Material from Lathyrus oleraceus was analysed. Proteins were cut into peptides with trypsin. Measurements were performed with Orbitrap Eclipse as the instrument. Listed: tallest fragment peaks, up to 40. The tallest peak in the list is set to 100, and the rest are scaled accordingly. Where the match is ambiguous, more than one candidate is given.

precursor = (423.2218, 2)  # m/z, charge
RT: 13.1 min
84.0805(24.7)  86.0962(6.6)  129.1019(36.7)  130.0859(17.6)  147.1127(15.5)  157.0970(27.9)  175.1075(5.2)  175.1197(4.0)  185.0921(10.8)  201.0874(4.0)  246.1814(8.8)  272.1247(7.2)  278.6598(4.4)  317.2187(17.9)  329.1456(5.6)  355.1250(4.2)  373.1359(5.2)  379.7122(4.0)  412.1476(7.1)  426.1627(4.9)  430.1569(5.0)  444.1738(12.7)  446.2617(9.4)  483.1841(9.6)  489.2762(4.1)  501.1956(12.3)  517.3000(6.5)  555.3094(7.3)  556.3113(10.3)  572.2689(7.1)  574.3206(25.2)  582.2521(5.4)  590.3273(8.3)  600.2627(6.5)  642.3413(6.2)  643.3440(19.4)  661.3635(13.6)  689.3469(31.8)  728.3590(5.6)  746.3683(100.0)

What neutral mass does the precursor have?
The expression (m/z − 1.00728) × 2 evaluates to 844.429 Da.

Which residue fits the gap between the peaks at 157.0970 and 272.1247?
The gap equals 115.0277 and corresponds to asparagine (N) with deamidation, which has a residue mass of 115.0269.

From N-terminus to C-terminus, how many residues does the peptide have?
Peptide length = 9 residues.

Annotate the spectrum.
  147.1127 y1 +K
  246.1814 y2 +V
  317.2187 y3 +A
  446.2617 y4 +E
  517.3000 y5 +A
  574.3206 y6 +G
  689.3469 y7 +N[+0.9840]
  746.3683 y8 +G
  157.0970 b2 +VG
  272.1247 b3 +N[+0.9840]
  329.1456 b4 +G
  600.2627 b7 +AEA
  130.0859 y1-NH3
  556.3113 y6-H2O
  278.6598 y6-H2O 2+
  728.3590 y8-H2O
  582.2521 b7-H2O
  129.1019 a2
  572.2689 a7
  201.0874 int. AE
  373.1359 int. N[+0.9840]GAE
  84.0805 imm K-NH3

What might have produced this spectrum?
VGN[+0.9840]GAEAVK
Estimated probability: 99%
Competing matches: nothing close

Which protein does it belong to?
peptidylprolyl isomerase (KIW84_062100, A0A9D4W605, Pisum sativum), residues 115 to 123.